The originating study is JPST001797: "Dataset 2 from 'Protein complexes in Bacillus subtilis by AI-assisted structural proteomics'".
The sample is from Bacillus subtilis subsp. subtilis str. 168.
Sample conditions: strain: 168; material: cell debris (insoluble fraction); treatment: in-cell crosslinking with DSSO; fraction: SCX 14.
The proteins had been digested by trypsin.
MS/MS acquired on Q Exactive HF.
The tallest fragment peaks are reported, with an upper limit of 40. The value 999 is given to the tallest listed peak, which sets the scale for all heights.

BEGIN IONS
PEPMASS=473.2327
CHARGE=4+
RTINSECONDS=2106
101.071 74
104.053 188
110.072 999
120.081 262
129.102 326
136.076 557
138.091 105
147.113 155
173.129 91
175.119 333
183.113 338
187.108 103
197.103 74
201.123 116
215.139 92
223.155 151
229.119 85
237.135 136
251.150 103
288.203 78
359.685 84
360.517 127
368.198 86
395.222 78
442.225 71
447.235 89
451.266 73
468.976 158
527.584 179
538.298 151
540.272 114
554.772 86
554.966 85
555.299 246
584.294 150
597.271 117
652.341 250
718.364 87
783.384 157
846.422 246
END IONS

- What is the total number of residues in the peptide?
  16 amino acid residues.

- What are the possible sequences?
  [-17.0265]-QVVHHLADSHMNSYIR
Match probability: 99%
Also possible: none found

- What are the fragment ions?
  101.07 -> immonium Q, 104.05 -> immonium M, 110.07 -> immonium H, 136.08 -> immonium Y, 175.12 -> y1+, 183.11 -> a2+, 223.16 -> internal-HL-CO, 237.14 -> internal-VH, 251.15 -> internal-HL, 288.20 -> y2+, 442.23 -> b8++, 447.24 -> b4+, 451.27 -> y3+, 468.98 -> precursor-NH3++++, 527.58 -> y13+++, 538.30 -> y4+, 584.29 -> b5+, 597.27 -> y10++, 652.34 -> y5+, 783.38 -> y6+

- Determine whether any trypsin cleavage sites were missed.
  None were missed.

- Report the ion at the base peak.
  Assignment for m/z 110.072: immonium H, i.e. the immonium ion of histidine.

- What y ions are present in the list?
  y1, y2, y3, y4, y5, y6, y10 and y13.